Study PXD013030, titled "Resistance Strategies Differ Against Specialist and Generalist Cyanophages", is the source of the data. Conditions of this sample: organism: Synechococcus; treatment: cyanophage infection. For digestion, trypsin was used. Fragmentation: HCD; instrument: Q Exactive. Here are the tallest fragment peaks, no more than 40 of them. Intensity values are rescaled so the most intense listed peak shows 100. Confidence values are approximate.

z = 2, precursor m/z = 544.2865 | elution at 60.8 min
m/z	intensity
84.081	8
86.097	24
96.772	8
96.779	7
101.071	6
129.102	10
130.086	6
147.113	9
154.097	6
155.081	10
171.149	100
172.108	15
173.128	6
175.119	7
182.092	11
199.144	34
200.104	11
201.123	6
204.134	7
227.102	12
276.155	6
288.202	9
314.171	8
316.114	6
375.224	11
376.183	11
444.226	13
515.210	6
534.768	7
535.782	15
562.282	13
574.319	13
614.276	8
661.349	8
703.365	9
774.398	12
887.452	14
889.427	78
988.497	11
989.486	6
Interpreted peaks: imm(K-NH3) (84.08), imm(Q) (101.07), y_1-H2O (129.10), y_1-NH3 (130.09), y_1 (147.11), a_2 (171.15), internal-AQ-CO (172.11), b_2 (199.14), internal-AQ (200.10), y_2 (276.16), b_3 (314.17), internal-DAE (316.11), y_3 (375.22), y_5 (574.32), y_6 (703.37), y_7 (774.40), y_8 (889.43), y_9 (988.50)
Peptide candidates:
  VVDAEAQVEK (near certain)
PTMs: none | Elemental formula: C46H78N12O18 | Precursor mass error: +2.5 ppm | Matched intensity: 62% | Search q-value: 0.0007 | Precursor neutral mass: 1086.558 Da | Stretches of unproven order: A6-Q7